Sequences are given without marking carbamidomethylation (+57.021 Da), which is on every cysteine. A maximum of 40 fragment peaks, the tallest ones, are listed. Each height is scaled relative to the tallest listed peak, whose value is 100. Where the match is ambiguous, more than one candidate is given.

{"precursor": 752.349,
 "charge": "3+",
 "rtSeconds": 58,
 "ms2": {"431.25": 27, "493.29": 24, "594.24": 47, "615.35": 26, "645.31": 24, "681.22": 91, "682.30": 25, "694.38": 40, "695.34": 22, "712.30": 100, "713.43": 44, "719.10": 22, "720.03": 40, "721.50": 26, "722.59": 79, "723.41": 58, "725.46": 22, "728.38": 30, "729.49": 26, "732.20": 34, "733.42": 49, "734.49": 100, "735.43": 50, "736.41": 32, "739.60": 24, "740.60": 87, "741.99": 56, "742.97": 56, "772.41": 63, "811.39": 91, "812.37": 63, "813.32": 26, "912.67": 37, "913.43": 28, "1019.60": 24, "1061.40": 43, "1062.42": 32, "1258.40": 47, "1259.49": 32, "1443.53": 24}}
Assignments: 431.25 b4, 493.29 y4, 594.24 y5, 681.22 y6, 682.30 y6 isotope, 712.30 b7, 713.43 b7 isotope, 722.59 b14^2 or y13^2, 772.41 y14^2, 811.39 b8, 912.67 y17^2, 1019.60 b19^2, 1443.53 b14
What it could be: {"LTDTPAIVTTDADEMSTQM[Oxidation]AK": "90%"}
Mods: oxidation on M19
Elemental formula: C92H155N23O38S2
Monoisotopic mass: 2254.0345 Da
Precursor neutral mass: 2254.025 Da
Order not fixed by the main ion series: L1-T4, P5-I7, T9-E14, Q18-M19, A20-K21

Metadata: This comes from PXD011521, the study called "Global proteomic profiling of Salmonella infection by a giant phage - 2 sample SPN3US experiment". Cells pelleted and boiled in SDS buffer; SDS-PAGE with six gel slices per lane; TCEP reduction, iodoacetamide alkylation, trypsin digestion; label-free HPLC-ESI-MS/MS on an LTQ Orbitrap Velos Pro. Protease: trypsin. Spectrometer: LTQ Orbitrap Velos. MS2 resolution: low (0.5 m/z tolerance).